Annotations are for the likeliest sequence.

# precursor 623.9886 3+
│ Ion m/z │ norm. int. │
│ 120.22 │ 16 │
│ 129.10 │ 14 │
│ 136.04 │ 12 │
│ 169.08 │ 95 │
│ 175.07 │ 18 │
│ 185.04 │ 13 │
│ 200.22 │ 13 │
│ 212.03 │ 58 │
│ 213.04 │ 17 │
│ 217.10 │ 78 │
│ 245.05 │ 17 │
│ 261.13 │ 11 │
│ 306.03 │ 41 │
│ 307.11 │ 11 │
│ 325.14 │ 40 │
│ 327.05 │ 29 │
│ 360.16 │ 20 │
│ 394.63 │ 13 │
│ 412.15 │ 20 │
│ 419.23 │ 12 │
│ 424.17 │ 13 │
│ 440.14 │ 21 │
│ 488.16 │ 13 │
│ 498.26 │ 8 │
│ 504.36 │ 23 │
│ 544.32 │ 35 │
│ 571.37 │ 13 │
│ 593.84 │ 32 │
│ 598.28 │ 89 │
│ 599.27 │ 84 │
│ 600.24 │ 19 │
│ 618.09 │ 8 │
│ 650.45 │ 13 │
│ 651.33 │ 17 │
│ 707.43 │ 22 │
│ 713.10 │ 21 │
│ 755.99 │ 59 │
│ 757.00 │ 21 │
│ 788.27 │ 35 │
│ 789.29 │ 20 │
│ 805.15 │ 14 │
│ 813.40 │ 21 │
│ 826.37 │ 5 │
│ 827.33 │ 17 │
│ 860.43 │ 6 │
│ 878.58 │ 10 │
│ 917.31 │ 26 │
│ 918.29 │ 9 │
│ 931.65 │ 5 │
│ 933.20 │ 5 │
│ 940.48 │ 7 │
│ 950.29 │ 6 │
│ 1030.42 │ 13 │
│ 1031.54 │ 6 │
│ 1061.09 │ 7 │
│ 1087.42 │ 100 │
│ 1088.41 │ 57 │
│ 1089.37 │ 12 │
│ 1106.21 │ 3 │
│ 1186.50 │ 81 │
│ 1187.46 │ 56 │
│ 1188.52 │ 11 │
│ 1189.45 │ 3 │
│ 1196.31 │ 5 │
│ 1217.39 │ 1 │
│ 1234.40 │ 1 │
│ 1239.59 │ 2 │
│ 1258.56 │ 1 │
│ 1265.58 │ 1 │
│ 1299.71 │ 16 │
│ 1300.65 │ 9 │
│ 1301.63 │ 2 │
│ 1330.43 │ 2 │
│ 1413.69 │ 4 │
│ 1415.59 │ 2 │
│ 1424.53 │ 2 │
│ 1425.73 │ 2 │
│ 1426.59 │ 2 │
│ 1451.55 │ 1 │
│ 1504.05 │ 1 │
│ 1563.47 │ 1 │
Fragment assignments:
y9 1087.42
y10 1186.50
a2 217.10
y13²⁺ 755.99
y9+i 1088.41
y10+i 1187.46
y6 788.27
y9²⁺ 544.32
y10²⁺ 593.84
y7 917.31
y13³⁺ 504.36
y12²⁺ 707.43
y14²⁺ 813.40
b3 360.16
y6+i 789.29
y1 175.07
b2 245.05
y5 651.33
y11 1299.71
y8 1030.42
y11²⁺ 650.45
y4 488.16
y6²⁺ 394.63
Y immonium 136.04
y7+i 918.29
y11+i 1300.65
parent-H2O³⁺ 618.09
y8+i 1031.54
y12 1413.69
Best match: IMDPNIVGLEHYEIAR
Estimated probability: 99%
Molecular formula: C83H132N22O25S; Calculated monoisotopic mass: 1868.9455 Da; Intensity explained: 51%; Cleavages seen: 12 of 15; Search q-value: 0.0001; Source protein: ATP synthase subunit beta (XELAEV_18013400mg, A0A974DRZ4); Neutral mass: 1868.944 Da; Order not shown by the fragments: I1-M2, E13-A15

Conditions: The origin of the sample is Xenopus laevis. Sample details: material: egg extract; extract: biotinylated H3.3 N-terminal tail peptide pull-down, streptavidin beads. Protease used: trypsin. Spectra from Orbitrap Fusion, fragmentation method HCD. MS2 resolution: low (0.5 m/z tolerance).